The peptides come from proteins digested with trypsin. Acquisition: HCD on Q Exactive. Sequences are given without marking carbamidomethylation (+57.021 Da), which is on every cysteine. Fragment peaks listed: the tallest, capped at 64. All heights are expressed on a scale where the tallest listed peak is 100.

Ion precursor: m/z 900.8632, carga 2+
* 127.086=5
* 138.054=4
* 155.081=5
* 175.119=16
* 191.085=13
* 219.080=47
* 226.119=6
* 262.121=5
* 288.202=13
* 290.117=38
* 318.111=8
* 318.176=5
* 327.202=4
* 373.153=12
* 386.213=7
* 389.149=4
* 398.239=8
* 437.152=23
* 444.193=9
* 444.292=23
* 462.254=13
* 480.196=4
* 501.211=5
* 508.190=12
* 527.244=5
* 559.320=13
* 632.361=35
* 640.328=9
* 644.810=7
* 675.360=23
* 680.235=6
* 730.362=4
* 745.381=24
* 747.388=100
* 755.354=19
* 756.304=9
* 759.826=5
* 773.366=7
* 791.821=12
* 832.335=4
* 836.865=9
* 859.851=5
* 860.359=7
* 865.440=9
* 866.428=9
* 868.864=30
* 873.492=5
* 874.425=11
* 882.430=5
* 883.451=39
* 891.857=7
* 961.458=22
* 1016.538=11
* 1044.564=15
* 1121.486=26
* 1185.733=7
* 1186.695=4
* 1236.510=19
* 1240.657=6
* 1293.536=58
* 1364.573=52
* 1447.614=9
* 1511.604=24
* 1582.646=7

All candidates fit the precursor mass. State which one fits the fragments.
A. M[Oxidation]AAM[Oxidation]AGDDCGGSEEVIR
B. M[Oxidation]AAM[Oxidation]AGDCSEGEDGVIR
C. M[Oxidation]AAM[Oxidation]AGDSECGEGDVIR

B: M[Oxidation]AAM[Oxidation]AGDCSEGEDGVIR. Matched b and y ions stand at 15 for A, 20 for B and 17 for C.

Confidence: 99%
Peak annotations: [(175.119, "y1 +R"), (288.202, "y2 +I"), (444.292, "y4 +GV"), (559.320, "y5 +D"), (745.381, "y7 +GE"), (874.425, "y8 +E"), (961.458, "y9 +S"), (1121.486, "y10 +C"), (1236.510, "y11 +D"), (1293.536, "y12 +G"), (1364.573, "y13 +A"), (1511.604, "y14 +M[Oxidation]"), (756.304, "y14++"), (1582.646, "y15 +A"), (791.821, "y15++"), (219.080, "b2 +M[Oxidation]A"), (290.117, "b3 +A"), (437.152, "b4 +M[Oxidation]"), (508.190, "b5 +A"), (680.235, "b7 +GD"), (1447.614, "y14-CH4SO"), (759.826, "y15-CH4SO++"), (155.081, "b2-CH4SO"), (226.119, "b3-CH4SO"), (373.153, "b4-CH4SO"), (444.193, "b5-CH4SO"), (501.211, "b6-CH4SO"), (191.085, "a2"), (262.121, "a3"), (480.196, "a5"), (868.864, "precursor-CH4SO++"), (891.857, "precursor-H2O++")]